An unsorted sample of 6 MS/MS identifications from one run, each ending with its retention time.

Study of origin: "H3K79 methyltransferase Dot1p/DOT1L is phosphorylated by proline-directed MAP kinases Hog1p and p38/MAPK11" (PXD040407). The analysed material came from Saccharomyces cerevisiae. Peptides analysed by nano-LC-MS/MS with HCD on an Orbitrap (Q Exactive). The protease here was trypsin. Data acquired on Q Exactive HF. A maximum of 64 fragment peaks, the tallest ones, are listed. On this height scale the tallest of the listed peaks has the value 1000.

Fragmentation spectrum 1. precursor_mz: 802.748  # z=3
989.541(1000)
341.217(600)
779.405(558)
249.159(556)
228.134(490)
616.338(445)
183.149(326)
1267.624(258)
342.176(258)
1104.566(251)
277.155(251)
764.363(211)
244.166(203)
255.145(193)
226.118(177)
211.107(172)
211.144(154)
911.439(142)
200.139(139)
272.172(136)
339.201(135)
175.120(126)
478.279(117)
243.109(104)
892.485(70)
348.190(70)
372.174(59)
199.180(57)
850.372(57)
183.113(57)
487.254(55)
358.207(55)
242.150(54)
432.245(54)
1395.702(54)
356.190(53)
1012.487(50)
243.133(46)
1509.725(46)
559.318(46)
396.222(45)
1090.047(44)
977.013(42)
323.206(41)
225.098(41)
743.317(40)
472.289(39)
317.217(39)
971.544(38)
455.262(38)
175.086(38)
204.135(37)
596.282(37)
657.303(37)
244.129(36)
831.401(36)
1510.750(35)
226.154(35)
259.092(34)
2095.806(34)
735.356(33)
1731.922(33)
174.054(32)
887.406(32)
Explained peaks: y1 +R at 175.12 | y2 +P at 272.17 | y4 +SL at 472.29 | y5 +S at 559.32 | y6 +G at 616.34 | y7 +Y at 779.41 | y8 +I at 892.49 | y9 +P at 989.54 | y10 +D at 1104.57 | y11 +Y at 1267.62 | y12 +K at 1395.70 | y19(2+) at 1090.05 | b2 +VQ at 228.13 | b3 +N at 342.18 | b4 +L at 455.26 | y2-NH3 at 255.15 | y9-H2O at 971.54 | y16-NH3(2+) at 911.44 | b2-NH3 at 211.11 | a2 at 200.14 | internal PI-CO at 183.15 | internal PI at 211.14 | internal QN at 243.11 | internal LE at 243.13 | internal IY-CO at 249.16 | internal EE at 259.09 | internal IY at 277.16 | internal NLL at 341.22 | internal QNL at 356.19 | internal LEE at 372.17
Leading candidate: VQNLLEEANKYDPIYGSSLPR - 0.99
Retention time: 36.5 min

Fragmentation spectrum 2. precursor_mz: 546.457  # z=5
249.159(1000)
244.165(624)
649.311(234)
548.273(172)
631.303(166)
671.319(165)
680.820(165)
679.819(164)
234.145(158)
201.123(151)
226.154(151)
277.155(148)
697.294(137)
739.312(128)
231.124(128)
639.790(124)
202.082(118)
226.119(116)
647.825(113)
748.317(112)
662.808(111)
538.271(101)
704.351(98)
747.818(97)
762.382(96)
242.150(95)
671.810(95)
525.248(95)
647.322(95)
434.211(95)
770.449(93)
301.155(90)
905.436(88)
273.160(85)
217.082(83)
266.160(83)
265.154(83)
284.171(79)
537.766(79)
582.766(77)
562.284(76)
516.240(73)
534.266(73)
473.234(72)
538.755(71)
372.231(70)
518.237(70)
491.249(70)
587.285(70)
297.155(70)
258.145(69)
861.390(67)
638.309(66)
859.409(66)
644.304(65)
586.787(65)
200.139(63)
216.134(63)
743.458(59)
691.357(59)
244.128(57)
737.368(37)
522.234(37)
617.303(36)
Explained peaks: y2 +HK at 284.17 | y4 +SY at 534.27 | y5 +H at 671.32 | y7 +PH at 905.44 | y9(2+) +GS at 525.25 | y10(2+) +N(deam) at 582.77 | y11(2+) +N at 639.79 | y12(2+) +D at 697.29 | y13(2+) +T at 747.82 | y15(2+) +NI at 861.39 | b2 +KS at 216.13 | b5 +STS at 491.25 | b6 +A at 562.28 | b7 +S at 649.31 | y2-H2O at 266.16 | y9-H2O(2+) at 516.24 | y13-NH3(2+) at 739.31 | b5-H2O at 473.23 | b7-H2O at 631.30 | y13(2+)+i at 748.32
Leading candidate: KSSTSASISASNITDNN(deam)GSPHHSYHK - 0.90; else KSSTSASISASNITDN(deam)NGSPHHSYHK - 0.05
Retention time: 21.8 min

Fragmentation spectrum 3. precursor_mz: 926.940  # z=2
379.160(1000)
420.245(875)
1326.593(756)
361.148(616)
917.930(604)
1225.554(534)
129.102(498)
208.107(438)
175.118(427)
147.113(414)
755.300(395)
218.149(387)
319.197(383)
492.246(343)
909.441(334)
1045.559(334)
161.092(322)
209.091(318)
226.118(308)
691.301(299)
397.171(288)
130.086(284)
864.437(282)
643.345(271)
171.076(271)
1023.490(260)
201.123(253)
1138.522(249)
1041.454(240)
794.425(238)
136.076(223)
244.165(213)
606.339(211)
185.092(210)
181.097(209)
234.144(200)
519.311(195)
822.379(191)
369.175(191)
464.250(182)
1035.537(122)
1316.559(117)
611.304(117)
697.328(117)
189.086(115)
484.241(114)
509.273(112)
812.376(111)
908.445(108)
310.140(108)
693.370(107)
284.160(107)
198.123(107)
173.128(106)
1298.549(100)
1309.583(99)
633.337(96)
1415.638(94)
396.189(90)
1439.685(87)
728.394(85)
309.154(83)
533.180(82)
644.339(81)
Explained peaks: y1 +K at 147.11 | y2 +A at 218.15 | y3 +T at 319.20 | y4 +T at 420.25 | y5 +V at 519.31 | y6 +S at 606.34 | y7 +S at 693.37 | y8 +T at 794.43 | y9 +D at 909.44 | y10 +N at 1023.49 | y11 +D at 1138.52 | y12 +S at 1225.55 | y13 +T at 1326.59 | y14 +L at 1439.69 | b2 +QP at 226.12 | y1-H2O at 129.10 | y1-NH3 at 130.09 | y2-NH3 at 201.12 | y13-NH3 at 1309.58 | b2-H2O at 208.11 | b2-NH3 at 209.09 | b3-H2O at 309.15 | b3-NH3 at 310.14 | b4-H2O at 396.19 | b4-NH3 at 397.17 | b5-H2O at 509.27 | b6-NH3 at 611.30 | b8-H2O at 812.38 | b10-H2O at 1041.45 | b13-H2O at 1316.56 | b14-H2O at 1415.64 | a2 at 198.12 | p-H2O(2+) at 917.93 | internal TS-CO at 161.09 | internal TS-H2O at 171.08 | internal TS at 189.09
Leading candidate: QPTSLTSDNDTSSVTTAK - 0.99
Retention time: 24.3 min

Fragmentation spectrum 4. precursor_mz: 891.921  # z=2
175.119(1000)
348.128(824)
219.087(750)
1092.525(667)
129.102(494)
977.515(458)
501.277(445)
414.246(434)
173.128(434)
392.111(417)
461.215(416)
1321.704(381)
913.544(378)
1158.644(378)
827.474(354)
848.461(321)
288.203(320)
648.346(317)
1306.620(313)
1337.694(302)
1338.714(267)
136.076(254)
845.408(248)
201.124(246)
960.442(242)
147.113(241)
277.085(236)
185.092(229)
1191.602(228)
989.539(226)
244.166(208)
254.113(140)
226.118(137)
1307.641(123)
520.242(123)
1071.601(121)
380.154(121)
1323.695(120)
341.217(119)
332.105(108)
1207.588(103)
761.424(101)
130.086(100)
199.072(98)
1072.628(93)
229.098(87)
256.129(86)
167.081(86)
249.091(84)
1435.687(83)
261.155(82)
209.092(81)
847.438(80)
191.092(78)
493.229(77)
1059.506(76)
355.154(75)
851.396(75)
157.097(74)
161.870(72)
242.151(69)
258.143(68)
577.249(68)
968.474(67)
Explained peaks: y1 +R at 175.12 | y4 +PAA at 414.25 | y5 +S at 501.28 | y6 +F at 648.35 | y7 +L at 761.42 | y8 +S at 848.46 | y9 +E at 977.52 | y10 +D at 1092.53 | y11 +V at 1191.60 | y12 +D at 1306.62 | y13 +E at 1435.69 | b2 +TV at 201.12 | a2 at 173.13 | internal SPA at 256.13 | internal M(ox)ED at 392.11
Leading candidate: TVM(ox)EDVDESLFSPAAR - 0.90
Retention time: 34.0 min

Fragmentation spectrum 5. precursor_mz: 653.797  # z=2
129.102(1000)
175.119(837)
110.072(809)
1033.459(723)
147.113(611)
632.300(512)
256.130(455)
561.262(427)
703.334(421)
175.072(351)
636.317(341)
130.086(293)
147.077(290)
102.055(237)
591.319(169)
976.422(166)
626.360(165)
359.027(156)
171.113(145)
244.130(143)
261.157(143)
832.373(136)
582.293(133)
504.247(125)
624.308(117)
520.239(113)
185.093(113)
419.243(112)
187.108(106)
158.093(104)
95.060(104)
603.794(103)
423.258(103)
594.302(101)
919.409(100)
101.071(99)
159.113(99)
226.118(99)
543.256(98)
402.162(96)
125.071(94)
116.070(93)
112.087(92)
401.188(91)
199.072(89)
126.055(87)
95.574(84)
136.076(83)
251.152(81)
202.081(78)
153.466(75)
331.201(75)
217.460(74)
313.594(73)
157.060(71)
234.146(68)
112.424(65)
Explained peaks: y1 +K at 147.11 | y2 +N at 261.16 | y4 +NE at 504.25 | y5 +G at 561.26 | y6 +A at 632.30 | y7 +A at 703.33 | y8 +E at 832.37 | y9 +S at 919.41 | y10 +G at 976.42 | y11 +G at 1033.46 | b2 +SS at 175.07 | y1-H2O at 129.10 | y1-NH3 at 130.09 | y2-NH3 at 244.13 | y5-H2O at 543.26 | b2-H2O at 157.06 | b3-H2O at 256.13 | a2 at 147.08 | internal SV-CO at 159.11 | internal SV at 187.11 | internal GGS at 202.08 | immonium E at 102.06
Leading candidate: SSVGGSEAAGNENK - 0.99
Retention time: 18.1 min

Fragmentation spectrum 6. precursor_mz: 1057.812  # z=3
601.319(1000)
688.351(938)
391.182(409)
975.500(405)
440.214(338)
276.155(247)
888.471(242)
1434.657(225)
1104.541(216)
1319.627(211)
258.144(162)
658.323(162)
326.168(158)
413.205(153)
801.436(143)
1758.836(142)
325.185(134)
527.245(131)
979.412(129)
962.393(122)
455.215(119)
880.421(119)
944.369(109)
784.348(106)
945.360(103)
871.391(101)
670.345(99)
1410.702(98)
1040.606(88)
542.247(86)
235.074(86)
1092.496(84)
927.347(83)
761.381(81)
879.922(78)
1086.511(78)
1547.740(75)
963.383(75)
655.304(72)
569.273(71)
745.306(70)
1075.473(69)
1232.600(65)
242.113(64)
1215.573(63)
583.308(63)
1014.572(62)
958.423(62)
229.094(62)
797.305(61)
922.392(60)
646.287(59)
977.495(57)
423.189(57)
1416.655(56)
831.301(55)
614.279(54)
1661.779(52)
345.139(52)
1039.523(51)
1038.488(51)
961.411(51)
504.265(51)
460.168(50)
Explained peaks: y2 +EK at 276.16 | y3 +D at 391.18 | y4 +I at 504.27 | y5 +P at 601.32 | y6 +S at 688.35 | y7 +I at 801.44 | y8 +S at 888.47 | y9 +S at 975.50 | y10 +E at 1104.54 | y11 +Q at 1232.60 | y12 +S at 1319.63 | y13 +D at 1434.66 | y14 +L at 1547.74 | y15 +N at 1661.78 | y16 +P at 1758.84 | y16(2+) at 879.92 | b7 at 745.31 | b9 +SF at 979.41 | b10 +I at 1092.50 | y2-H2O at 258.14 | y5-H2O at 583.31 | y6-H2O at 670.35 | y11-NH3 at 1215.57 | y13-H2O at 1416.66 | b9-NH3 at 962.39 | b10-NH3 at 1075.47 | internal NN at 229.09 | internal M(ox)S at 235.07 | internal PNL at 325.19 | internal PID at 326.17 | internal SQE at 345.14 | internal SPID at 413.21 | internal PNLD at 440.21 | internal PIDE at 455.22 | internal DSQE at 460.17 | internal PNLDS at 527.25 | internal PNLDSQ at 655.30 | y16(2+)+i at 880.42
Leading candidate: ISNNNSDSFIM(ox)SSPNLDSQESSISPIDEK - 0.99
Retention time: 33.2 min